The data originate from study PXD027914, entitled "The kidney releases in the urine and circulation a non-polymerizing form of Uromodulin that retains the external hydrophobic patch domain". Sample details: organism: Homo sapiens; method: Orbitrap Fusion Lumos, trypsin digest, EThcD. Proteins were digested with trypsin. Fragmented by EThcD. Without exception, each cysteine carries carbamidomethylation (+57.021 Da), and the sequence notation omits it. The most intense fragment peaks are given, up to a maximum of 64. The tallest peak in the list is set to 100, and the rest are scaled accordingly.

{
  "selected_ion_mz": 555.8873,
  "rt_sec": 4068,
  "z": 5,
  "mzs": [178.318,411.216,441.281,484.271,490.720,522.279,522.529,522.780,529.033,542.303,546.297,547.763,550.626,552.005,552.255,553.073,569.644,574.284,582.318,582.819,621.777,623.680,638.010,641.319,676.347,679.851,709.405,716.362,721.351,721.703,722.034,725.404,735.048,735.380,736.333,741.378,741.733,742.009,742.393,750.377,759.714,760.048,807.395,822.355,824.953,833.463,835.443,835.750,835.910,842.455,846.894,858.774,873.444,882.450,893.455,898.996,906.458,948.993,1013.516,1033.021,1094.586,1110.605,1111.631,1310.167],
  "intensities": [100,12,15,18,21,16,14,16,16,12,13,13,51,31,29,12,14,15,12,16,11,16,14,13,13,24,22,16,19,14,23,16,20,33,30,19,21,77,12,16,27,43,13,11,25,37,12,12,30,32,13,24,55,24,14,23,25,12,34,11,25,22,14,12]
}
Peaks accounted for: 582.318: z10++, 842.455: z15++, 898.996: z16++ +L, 638.010: z17+++ +D, 735.048: z20+++ +FSG, 858.774: z23+++ +HPH, 882.450: z24+++ +A, 574.284: c5, 721.351: c6 +F, 490.720: c9++ +SGD, 750.377: c14++, 807.395: c15++ +N, 835.910: c16++ +G, 948.993: c18++ +II, 1013.516: c19++ +E, 759.714: c21+++ +NH, 835.750: c23+++ +EV, 873.444: c24+++ +L, 582.819: z10++ isotope, 735.380: z20+++ isotope, 760.048: c21+++ isotope
Plausible peptides: {"NAHPHFSGDLAVVHNGIIENHEVLR": "toss-up, 50%", "NAHPHFSGDIAVVHNGIIENHEVLR": "toss-up, 50%"}
Leucine and isoleucine cannot be told apart here.